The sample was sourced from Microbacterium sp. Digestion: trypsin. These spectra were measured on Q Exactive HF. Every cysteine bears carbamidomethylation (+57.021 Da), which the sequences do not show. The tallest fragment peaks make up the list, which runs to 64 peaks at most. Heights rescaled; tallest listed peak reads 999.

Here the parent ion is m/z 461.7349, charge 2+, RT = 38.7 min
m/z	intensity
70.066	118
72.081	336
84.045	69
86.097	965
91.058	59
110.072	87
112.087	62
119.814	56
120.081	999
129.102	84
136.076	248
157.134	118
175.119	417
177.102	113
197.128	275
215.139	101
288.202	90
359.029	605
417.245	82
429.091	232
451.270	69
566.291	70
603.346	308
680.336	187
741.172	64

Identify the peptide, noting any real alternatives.
ELNDYLR
ID confidence: high, 99%
Not ruled out: -

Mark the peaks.
175.119 y1 | 288.202 y2 | 451.270 y3 | 566.291 y4 | 680.336 y5 | 215.139 a2 | 84.045 imm E-18 | 86.097 imm L/I | 112.087 imm R-17 | 136.076 imm Y

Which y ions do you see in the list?
y1, y2, y3, y4 and y5.

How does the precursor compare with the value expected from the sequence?
The calculated m/z equals 461.7351; accordingly, the error equals -0.4 ppm.

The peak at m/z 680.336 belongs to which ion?
m/z: 680.336 | Ion: y5 | Description: the last 5 residues (NDYLR), charge 1+